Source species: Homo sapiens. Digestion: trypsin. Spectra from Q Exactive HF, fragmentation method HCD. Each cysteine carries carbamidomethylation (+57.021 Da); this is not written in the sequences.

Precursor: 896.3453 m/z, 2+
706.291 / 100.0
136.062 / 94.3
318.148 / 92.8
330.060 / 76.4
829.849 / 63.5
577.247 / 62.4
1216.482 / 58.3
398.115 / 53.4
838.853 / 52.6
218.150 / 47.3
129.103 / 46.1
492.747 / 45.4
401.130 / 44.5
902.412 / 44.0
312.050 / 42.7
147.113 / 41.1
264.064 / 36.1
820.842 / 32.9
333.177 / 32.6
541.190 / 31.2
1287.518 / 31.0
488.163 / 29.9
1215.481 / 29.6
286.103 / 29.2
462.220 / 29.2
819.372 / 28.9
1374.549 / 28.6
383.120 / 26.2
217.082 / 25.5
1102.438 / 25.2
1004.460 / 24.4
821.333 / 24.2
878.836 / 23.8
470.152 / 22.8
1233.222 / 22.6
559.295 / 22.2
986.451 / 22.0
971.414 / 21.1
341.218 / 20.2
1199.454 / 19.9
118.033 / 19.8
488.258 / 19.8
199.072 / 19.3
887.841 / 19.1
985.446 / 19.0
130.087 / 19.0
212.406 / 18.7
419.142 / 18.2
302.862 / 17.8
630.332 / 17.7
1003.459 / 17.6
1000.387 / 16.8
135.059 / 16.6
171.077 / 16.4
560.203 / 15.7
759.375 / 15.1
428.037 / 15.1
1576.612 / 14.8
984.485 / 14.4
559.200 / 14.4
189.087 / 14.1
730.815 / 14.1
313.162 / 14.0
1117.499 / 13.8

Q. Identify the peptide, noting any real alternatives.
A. ESSDSANTT(+79.97)IEDEDAK
Match confidence: firm, 98%

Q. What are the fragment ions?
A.
147.113,y(1)
218.150,y(2)
333.177,y(3)
462.220,y(4)
577.247,y(5)
706.291,y(6)
819.372,y(7)
1000.387,y(8)
1215.481,y(10)
217.082,b(2)
419.142,b(4)
129.103,y(1)-18
130.087,y(1)-17
902.412,y(8)-98
1003.459,y(9)-98
1117.499,y(10)-98
199.072,b(2)-18
286.103,b(3)-18
401.130,b(4)-18
488.163,b(5)-18
559.200,b(6)-18
189.087,a(2)